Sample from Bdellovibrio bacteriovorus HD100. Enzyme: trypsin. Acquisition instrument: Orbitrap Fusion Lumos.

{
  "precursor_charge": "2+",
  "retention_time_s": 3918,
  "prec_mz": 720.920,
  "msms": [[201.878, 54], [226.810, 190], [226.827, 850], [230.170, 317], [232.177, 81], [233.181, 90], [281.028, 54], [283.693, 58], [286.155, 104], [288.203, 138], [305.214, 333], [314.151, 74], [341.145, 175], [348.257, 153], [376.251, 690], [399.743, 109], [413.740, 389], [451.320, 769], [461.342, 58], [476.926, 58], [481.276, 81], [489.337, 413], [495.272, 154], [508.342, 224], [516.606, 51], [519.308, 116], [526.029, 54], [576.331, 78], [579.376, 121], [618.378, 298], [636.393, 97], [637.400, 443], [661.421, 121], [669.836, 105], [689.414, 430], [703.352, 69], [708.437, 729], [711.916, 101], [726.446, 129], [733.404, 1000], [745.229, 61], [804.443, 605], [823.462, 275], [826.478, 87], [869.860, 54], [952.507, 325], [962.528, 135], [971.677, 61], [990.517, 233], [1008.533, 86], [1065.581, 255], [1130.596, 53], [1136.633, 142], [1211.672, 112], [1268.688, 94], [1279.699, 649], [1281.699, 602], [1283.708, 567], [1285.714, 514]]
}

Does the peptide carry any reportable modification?
Yes. Reportable: a TMTpro tag on the N-terminus and a TMTpro tag on K7.

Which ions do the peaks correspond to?
y1+ at 451.320 | y2+ at 637.400 | y3+ at 708.437 | y4+ at 823.462 | y5+ at 952.507 | y6+ at 1065.581 | b1+ at 376.251 | b2+ at 489.337 | b3+ at 618.378 | b4+ at 733.404 | b5+ at 804.443 | b6+ at 990.517 | a1+ at 348.257 | a2+ at 461.342 | a6+ at 962.528 | precursor-H2O++ at 711.916 | cleaved tag at 305.214

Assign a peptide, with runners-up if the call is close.
* (tmtpro)-AIEDAWK(tmtpro) (0.99)

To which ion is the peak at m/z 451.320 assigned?
Ion y1+ is the peak at m/z 451.320: the last residue (K), charge 1+.

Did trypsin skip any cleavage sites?
No missed cleavages.

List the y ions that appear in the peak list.
y1, y2, y3, y4, y5 and y6.

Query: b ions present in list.
b1, b2, b3, b4, b5 and b6.